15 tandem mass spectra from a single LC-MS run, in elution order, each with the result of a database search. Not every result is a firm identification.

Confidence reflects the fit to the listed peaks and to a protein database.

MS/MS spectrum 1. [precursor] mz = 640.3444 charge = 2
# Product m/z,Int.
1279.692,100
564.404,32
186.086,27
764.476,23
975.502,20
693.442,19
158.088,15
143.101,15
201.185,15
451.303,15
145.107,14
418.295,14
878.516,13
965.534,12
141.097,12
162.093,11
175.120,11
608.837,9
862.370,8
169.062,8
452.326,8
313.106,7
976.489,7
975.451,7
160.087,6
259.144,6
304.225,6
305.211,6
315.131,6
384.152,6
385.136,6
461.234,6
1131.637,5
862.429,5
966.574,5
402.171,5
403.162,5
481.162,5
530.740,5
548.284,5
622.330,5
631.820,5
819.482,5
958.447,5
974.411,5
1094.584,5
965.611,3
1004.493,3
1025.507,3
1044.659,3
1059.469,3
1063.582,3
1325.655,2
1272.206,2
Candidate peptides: unidentified
Neutral mass: 1278.674 Da

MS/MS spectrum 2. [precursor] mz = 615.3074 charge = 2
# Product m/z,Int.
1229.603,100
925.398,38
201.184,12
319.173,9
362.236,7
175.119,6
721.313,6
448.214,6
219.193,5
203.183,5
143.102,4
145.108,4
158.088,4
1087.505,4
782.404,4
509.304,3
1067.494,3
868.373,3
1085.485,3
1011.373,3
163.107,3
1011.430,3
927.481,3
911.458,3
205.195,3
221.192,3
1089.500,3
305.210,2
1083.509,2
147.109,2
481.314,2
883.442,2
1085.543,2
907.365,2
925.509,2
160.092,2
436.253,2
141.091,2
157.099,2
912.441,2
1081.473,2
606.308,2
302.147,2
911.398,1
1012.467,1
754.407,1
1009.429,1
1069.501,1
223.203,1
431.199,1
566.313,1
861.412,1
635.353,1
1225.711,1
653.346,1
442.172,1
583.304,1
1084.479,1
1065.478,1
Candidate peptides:
- [iTRAQ8plex]-GFGSEEGSR - 99%
Backbone bonds with an ion: 7 of 8
Neutral mass: 1228.600 Da
Order not shown by the fragments: G7-S8
Ion assignments:
175.12: y1 +R
319.17: y3 +GS
448.21: y4 +E
721.31: y7 +GSE
868.37: y8 +F
362.24: b1 +[iTRAQ8plex]-G
509.30: b2 +F
566.31: b3 +G
653.35: b4 +S
782.40: b5 +E
911.46: b6 +E
302.15: y3-NH3
635.35: b4-H2O
481.31: a2
754.41: a5
606.31: precursor-H2O²⁺
1229.60: precursor

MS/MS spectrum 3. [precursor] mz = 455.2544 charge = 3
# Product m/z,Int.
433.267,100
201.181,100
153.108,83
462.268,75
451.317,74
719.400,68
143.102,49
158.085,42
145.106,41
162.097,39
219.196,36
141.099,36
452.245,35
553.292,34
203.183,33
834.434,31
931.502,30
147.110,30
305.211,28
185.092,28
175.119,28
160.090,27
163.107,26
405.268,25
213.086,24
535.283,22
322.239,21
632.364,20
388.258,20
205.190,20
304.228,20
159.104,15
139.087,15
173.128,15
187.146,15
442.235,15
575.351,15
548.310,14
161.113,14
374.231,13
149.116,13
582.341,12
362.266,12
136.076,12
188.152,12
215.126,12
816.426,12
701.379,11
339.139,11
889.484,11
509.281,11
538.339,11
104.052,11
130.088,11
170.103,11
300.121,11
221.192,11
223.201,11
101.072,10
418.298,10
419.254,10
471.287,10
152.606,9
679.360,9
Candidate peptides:
- [iTRAQ8plex]-QPDSGISSIR - 99%
Backbone bonds with an ion: 7 of 9
Neutral mass: 1362.741 Da
Order not shown by the fragments: S7-I9
Ion assignments:
175.12: y1 +R
462.27: y4 +SSI
575.35: y5 +I
632.36: y6 +G
719.40: y7 +S
834.43: y8 +D
931.50: y9 +P
433.27: b1 +[iTRAQ8plex]-Q
816.43: y8-H2O
405.27: a1
300.12: internal PDS
101.07: immonium Q
305.21: intact tag

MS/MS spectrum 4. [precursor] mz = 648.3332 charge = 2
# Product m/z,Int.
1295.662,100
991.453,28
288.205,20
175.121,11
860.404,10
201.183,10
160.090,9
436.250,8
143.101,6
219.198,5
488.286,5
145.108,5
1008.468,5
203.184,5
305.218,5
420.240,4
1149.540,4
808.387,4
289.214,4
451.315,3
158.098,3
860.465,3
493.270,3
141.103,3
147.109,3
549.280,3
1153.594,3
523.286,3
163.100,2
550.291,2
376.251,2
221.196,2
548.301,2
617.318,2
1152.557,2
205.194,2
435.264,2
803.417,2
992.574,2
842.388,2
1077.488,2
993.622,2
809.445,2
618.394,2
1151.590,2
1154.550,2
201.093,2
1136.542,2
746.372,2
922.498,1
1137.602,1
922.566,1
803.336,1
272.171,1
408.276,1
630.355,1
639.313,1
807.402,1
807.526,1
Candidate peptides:
- [iTRAQ8plex]-MGGEEAEIR - 99%
Backbone bonds with an ion: 7 of 8
Neutral mass: 1294.652 Da
Order not shown by the fragments: A6-E7
Ion assignments:
175.12: y1 +R
288.21: y2 +I
488.29: y4 +AE
617.32: y5 +E
746.37: y6 +E
860.40: y8 +GG
436.25: b1 +[iTRAQ8plex]-M
493.27: b2 +G
550.29: b3 +G
808.39: b5 +EE
1008.47: b7 +AE
842.39: y8-H2O
1295.66: precursor

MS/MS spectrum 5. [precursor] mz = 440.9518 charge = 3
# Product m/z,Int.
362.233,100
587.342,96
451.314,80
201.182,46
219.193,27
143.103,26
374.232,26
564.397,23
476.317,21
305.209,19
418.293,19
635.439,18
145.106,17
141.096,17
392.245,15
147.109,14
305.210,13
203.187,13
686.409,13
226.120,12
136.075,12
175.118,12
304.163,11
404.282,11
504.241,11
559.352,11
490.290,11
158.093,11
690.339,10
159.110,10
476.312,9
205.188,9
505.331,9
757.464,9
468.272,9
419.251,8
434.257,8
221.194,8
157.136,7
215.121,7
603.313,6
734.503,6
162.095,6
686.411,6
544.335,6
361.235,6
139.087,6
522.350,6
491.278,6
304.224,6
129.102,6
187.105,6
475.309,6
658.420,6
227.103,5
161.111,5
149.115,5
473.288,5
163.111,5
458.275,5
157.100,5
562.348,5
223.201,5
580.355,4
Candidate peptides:
- [iTRAQ8plex]-GPQVALK[iTRAQ8plex] - 95%
Backbone bonds with an ion: 5 of 6
Neutral mass: 1319.834 Da
Order not shown by the fragments: P2-Q3
Ion assignments:
451.31: y1 +K[iTRAQ8plex]
564.40: y2 +L
635.44: y3 +A
734.50: y4 +V
362.23: b1 +[iTRAQ8plex]-G
587.34: b3 +PQ
686.41: b4 +V
559.35: a3
658.42: a4
305.21: intact tag

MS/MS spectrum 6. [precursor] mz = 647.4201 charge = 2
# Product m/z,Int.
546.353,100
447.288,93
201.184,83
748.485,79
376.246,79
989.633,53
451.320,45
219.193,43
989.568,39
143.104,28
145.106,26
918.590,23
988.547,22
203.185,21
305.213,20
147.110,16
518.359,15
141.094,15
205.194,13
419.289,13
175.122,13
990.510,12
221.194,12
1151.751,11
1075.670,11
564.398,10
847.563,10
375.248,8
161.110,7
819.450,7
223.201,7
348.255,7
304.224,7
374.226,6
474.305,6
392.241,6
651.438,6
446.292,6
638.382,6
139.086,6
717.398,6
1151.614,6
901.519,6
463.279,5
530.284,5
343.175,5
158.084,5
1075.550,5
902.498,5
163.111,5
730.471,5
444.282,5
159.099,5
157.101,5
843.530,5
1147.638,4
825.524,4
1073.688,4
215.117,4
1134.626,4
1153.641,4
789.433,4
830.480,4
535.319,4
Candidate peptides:
- [iTRAQ8plex]-AAVPSIK[iTRAQ8plex] - 99%
Backbone bonds with an ion: 6 of 6
Neutral mass: 1292.826 Da
Order not shown by the fragments: none
Ion assignments:
451.32: y1 +K[iTRAQ8plex]
564.40: y2 +I
651.44: y3 +S
748.49: y4 +P
847.56: y5 +V
918.59: y6 +A
376.25: b1 +[iTRAQ8plex]-A
447.29: b2 +A
546.35: b3 +V
843.53: b6 +PSI
730.47: y4-H2O
825.52: b6-H2O
348.26: a1
419.29: a2
518.36: a3
305.21: intact tag

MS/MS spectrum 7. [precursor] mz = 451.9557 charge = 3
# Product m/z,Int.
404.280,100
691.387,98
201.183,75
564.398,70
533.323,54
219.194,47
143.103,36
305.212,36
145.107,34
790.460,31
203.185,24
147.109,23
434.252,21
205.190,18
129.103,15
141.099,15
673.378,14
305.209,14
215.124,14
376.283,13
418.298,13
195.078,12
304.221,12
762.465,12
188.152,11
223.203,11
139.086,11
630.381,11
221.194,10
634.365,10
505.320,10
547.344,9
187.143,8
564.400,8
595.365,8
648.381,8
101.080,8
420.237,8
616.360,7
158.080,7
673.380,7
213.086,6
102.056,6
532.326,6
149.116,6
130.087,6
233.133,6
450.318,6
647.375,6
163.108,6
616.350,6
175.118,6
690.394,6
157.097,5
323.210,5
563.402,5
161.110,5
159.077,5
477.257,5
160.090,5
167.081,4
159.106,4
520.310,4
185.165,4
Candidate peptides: unknown
Neutral mass: 1352.845 Da

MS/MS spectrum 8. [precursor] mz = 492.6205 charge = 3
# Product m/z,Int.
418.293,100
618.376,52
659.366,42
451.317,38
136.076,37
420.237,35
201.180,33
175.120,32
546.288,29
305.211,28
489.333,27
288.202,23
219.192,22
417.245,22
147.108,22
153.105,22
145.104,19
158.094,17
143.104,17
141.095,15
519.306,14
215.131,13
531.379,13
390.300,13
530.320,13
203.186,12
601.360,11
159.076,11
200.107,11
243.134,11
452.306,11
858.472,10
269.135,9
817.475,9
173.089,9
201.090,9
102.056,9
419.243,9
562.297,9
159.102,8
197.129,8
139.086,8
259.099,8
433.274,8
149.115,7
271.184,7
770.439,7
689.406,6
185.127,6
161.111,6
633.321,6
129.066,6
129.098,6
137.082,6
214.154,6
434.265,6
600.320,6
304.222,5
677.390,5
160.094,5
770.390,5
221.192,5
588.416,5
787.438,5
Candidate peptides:
- [iTRAQ8plex]-LAEAQIEELR - 90%
Backbone bonds with an ion: 9 of 9
Neutral mass: 1474.840 Da
Order not shown by the fragments: none
Ion assignments:
175.12: y1 +R
288.20: y2 +L
417.25: y3 +E
546.29: y4 +E
659.37: y5 +I
787.44: y6 +Q
858.47: y7 +A
418.29: b1 +[iTRAQ8plex]-L
489.33: b2 +A
618.38: b3 +E
689.41: b4 +A
817.48: b5 +Q
158.09: y1-NH3
770.39: y6-NH3
390.30: a1
102.06: immonium E
305.21: intact tag

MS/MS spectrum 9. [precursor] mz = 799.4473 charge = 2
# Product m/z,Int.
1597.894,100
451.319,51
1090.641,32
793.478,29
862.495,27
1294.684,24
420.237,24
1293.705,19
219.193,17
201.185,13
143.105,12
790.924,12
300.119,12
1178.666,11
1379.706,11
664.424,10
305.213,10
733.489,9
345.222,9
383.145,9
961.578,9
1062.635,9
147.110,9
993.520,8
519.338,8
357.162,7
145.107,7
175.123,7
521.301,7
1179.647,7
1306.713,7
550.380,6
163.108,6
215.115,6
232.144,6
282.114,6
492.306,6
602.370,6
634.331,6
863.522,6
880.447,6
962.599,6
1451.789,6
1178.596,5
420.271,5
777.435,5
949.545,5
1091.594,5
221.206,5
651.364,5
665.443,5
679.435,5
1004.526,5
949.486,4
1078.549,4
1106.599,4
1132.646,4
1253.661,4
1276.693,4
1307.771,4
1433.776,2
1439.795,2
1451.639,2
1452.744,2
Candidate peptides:
- [iTRAQ8plex]-DTQSGSLLFIGR - 90%
Backbone bonds with an ion: 7 of 11
Neutral mass: 1596.880 Da
Order not shown by the fragments: T2-Q3, S4-S6, G11-R12
Ion assignments:
232.14: y2 +GR
345.22: y3 +I
949.55: y9
1178.67: y11 +TQ
420.24: b1 +[iTRAQ8plex]-D
880.45: b6
993.52: b7 +L
1106.60: b8 +L
1253.66: b9 +F
215.12: y2-NH3
790.92: precursor-NH3²⁺
1597.89: precursor
305.21: intact tag

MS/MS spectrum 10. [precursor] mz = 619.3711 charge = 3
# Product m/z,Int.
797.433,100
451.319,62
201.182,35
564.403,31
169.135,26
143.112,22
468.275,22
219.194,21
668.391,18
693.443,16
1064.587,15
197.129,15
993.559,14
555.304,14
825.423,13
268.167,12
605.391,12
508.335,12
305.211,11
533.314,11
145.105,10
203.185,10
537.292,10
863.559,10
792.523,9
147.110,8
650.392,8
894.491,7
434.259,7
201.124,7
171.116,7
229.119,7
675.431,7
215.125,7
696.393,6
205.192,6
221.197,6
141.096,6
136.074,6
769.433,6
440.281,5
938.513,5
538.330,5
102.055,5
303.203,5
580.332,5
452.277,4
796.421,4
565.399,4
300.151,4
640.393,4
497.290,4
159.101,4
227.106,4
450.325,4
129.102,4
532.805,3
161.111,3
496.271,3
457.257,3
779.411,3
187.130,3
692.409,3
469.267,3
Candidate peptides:
- [iTRAQ8plex]-YSLEPVAVELK[iTRAQ8plex] - 99%
Backbone bonds with an ion: 10 of 10
Neutral mass: 1855.091 Da
Order not shown by the fragments: none
Ion assignments:
451.32: y1 +K[iTRAQ8plex]
564.40: y2 +L
693.44: y3 +E
792.52: y4 +V
863.56: y5 +A
468.28: b1 +[iTRAQ8plex]-Y
555.30: b2 +S
668.39: b3 +L
797.43: b4 +E
894.49: b5 +P
993.56: b6 +V
1064.59: b7 +A
675.43: y3-H2O
537.29: b2-H2O
650.39: b3-H2O
779.41: b4-H2O
440.28: a1
640.39: a3
169.14: internal PV-CO
197.13: internal PV
201.12: internal SL
229.12: internal VE
268.17: internal PVA
102.06: immonium E
136.07: immonium Y
305.21: intact tag

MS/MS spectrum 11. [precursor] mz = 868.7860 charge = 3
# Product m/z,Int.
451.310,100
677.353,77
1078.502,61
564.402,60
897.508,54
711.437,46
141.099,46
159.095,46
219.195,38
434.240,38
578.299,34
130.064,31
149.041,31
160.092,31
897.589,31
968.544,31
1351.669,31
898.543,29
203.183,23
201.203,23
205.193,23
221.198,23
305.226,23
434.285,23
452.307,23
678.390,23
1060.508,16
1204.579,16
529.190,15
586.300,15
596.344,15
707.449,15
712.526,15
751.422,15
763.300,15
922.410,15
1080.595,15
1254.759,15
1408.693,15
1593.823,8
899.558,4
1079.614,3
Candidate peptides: no peptide assigned
Neutral mass: 2603.336 Da

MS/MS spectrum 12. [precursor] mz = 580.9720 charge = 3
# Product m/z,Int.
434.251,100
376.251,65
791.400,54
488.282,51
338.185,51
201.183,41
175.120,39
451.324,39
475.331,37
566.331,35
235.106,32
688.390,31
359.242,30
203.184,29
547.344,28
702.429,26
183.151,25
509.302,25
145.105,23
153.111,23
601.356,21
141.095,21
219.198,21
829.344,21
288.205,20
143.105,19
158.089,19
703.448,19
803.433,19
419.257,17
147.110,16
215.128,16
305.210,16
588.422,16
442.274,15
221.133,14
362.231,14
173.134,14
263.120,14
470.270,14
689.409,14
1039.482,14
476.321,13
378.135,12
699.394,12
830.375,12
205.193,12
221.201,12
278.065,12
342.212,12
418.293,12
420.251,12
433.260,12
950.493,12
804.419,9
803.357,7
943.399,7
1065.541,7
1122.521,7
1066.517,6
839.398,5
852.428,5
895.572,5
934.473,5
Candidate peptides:
- [iTRAQ8plex]-EIEDFDSLEALR - 99%
Backbone bonds with an ion: 11 of 11
Neutral mass: 1739.894 Da
Order not shown by the fragments: none
Ion assignments:
175.12: y1 +R
288.21: y2 +L
359.24: y3 +A
488.28: y4 +E
601.36: y5 +L
688.39: y6 +S
803.43: y7 +D
950.49: y8 +F
1065.54: y9 +D
434.25: b1 +[iTRAQ8plex]-E
547.34: b2 +I
791.40: b4 +ED
342.21: y3-NH3
470.27: y4-H2O
1122.52: b7-H2O

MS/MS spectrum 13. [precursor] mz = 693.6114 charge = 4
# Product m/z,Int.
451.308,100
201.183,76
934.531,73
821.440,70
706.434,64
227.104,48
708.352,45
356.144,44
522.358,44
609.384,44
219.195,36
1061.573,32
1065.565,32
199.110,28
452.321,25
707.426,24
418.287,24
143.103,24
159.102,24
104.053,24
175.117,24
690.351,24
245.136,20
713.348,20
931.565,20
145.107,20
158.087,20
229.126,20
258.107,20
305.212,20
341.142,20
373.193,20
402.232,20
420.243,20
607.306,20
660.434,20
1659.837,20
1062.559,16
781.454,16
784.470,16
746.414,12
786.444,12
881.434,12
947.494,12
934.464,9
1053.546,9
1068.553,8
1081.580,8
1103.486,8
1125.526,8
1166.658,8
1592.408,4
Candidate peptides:
- [iTRAQ8plex]-NGMTLLMMGSADALPEEPSAK[iTRAQ8plex] - 90%
Backbone bonds with an ion: 10 of 20
Neutral mass: 2770.416 Da
Order not shown by the fragments: N1-M3, M8-L14, P15-E17
Ion assignments:
451.31: y1 +K[iTRAQ8plex]
522.36: y2 +A
609.38: y3 +S
706.43: y4 +P
1061.57: y7 +PEE
607.31: b3 +[iTRAQ8plex]-NGM
708.35: b4 +T
821.44: b5 +L
934.53: b6 +L
1065.57: b7 +M
947.49: y6-NH3
690.35: b4-H2O
258.11: internal ADA
356.14: internal PEE
104.05: immonium M
305.21: intact tag

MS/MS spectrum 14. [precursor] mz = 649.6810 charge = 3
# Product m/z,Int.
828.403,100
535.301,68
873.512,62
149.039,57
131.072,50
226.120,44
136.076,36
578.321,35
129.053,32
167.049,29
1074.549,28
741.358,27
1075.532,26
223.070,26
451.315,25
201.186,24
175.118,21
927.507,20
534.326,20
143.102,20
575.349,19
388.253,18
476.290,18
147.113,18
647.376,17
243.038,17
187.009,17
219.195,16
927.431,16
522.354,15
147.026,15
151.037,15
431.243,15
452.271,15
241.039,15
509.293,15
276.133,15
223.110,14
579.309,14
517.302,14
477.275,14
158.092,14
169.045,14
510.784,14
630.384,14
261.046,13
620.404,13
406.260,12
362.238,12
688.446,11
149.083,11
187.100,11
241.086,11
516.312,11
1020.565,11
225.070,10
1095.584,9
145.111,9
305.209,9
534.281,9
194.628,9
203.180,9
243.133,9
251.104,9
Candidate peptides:
- [iTRAQ8plex]-TELPQFVSYFQQR - 99%
Backbone bonds with an ion: 8 of 12
Neutral mass: 1946.021 Da
Order not shown by the fragments: L3-Q5, Y9-F10
Ion assignments:
175.12: y1 +R
431.24: y3 +QQ
741.36: y5 +YF
828.40: y6 +S
1074.55: y8 +FV
406.26: b1 +[iTRAQ8plex]-T
535.30: b2 +E
873.51: b5 +LPQ
1020.57: b6 +F
158.09: y1-NH3
517.30: b2-H2O
630.38: b3-H2O
620.40: a3
136.08: immonium Y

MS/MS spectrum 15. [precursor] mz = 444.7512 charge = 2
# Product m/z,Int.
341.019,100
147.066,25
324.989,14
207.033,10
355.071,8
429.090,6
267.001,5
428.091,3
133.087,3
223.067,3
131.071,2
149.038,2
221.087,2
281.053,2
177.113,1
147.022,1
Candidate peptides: no confident match
Neutral mass: 887.488 Da

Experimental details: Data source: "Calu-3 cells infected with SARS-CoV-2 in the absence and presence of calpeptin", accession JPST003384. The sample was taken from Homo sapiens. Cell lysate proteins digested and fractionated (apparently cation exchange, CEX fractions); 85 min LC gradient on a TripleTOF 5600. Conditions of this sample: strain: Calu-3; material: cells. The sample was digested using trypsin. Measurements were performed with TripleTOF 5600 as the instrument.